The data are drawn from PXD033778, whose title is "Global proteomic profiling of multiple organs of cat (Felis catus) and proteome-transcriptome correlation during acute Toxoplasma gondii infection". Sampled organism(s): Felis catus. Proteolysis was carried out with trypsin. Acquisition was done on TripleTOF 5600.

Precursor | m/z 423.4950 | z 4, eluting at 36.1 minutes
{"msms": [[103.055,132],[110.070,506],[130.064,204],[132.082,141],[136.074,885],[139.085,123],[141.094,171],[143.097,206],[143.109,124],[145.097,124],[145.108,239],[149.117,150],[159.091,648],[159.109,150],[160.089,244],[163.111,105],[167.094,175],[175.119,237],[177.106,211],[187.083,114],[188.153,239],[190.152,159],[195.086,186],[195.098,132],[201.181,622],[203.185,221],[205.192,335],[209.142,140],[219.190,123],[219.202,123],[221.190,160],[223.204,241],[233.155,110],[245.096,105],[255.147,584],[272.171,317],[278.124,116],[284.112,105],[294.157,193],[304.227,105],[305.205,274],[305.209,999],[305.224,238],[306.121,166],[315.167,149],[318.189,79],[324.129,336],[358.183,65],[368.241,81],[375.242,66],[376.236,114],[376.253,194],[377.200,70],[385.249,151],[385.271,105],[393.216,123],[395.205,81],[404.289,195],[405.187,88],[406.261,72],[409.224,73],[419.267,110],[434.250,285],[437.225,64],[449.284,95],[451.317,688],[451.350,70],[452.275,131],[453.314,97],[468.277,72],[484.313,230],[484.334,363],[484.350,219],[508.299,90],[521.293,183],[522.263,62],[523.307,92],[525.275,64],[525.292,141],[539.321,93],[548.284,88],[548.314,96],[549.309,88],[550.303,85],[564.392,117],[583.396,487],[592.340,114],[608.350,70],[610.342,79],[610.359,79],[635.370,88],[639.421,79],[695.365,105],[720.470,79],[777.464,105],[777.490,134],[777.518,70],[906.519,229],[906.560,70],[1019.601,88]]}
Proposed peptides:
  [+304.2054]-YGFIEGHVVIPR - secure
Chemical formula: C73[13C]7H123N20[15N]O19; Precursor error: -0.0 ppm; Bond coverage: 9 of 11; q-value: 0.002; Stretches of unproven order: G6-H7
Fragment ions:
ion	m/z
y1	175.119
y2	272.171
y3	385.249
y5	583.396
y7	777.464
y8	906.519
y9	1019.601
b1	468.277
b2	525.292
y2-NH3	255.147
int. GHV	294.157
int. EGH-H2O	306.121
int. EGH	324.129
imm(H)	110.070
imm(Y)	136.074